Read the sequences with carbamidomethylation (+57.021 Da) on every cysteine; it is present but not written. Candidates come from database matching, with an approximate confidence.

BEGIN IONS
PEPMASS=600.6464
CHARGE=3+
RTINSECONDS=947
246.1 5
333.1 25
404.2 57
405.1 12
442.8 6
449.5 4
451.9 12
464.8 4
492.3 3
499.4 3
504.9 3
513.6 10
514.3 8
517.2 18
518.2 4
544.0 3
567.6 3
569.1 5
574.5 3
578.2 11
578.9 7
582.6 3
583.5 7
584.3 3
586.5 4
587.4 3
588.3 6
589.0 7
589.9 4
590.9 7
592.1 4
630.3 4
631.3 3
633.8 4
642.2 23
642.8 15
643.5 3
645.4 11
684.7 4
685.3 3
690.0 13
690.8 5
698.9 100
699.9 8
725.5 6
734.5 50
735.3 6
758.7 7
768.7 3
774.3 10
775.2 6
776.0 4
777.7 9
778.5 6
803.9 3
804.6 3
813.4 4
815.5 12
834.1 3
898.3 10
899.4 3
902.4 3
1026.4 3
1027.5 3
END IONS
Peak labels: [(246.1, "y2"), (333.1, "y3"), (404.2, "y4"), (517.2, "y5"), (645.4, "y6"), (774.3, "y7"), (902.4, "y8"), (451.9, "y8++"), (815.5, "y14++"), (898.3, "b8"), (1026.4, "b9"), (513.6, "b9++"), (578.2, "b10++"), (642.2, "b11++"), (698.9, "b12++"), (734.5, "b13++"), (777.7, "b14++"), (813.4, "b15++"), (690.0, "b12-H2O++"), (405.1, "y4 isotope"), (518.2, "y5 isotope"), (775.2, "y7 isotope"), (899.4, "b8 isotope")]
Top candidate: GLLERDDVQEQLASAR - 99%
Modified residues: none
Molecular formula: C74H126N24O28
Error: +0.0 ppm
Explained intensity: 68%
Bonds covered: 9 of 15
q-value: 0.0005

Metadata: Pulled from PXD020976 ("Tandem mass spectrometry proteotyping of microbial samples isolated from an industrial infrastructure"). Cleaved with trypsin. Data were collected on LTQ Orbitrap. Expect fragment mass errors of up to 0.5 m/z.